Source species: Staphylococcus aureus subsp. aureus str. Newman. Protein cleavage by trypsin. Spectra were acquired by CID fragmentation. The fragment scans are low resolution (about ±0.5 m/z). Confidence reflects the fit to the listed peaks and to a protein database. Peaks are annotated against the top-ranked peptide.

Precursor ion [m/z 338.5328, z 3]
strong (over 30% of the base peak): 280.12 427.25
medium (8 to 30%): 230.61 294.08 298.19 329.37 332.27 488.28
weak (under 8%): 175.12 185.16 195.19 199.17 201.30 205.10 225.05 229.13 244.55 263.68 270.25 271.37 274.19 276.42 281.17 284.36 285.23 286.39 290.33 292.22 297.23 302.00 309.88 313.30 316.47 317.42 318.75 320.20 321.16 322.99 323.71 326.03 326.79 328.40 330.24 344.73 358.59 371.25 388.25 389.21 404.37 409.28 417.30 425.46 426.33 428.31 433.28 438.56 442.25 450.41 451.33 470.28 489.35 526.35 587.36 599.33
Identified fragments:
185.16  y(1)
298.19  y(2)
427.25  y(3)
526.35  y(4)
263.68  y(4)^2
389.21  b(3)
488.28  b(4)
294.08  b(5)^2
280.12  y(2)-H2O
409.28  y(3)-H2O
470.28  b(4)-H2O
428.31  y(3)+i
489.35  b(4)+i
Best candidate: HK(+8)DVVELR(+10) (prob. 99%)
Modifications: a heavy SILAC label on K2 and a heavy SILAC label on R8
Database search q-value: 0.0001
Source protein: Succinate--CoA ligase [ADP-forming] subunit beta (sucC, A6QGE5)
Protein positions: 226-233
Measured neutral mass: 1012.577 Da
Residues the ladder does not order: H1-D3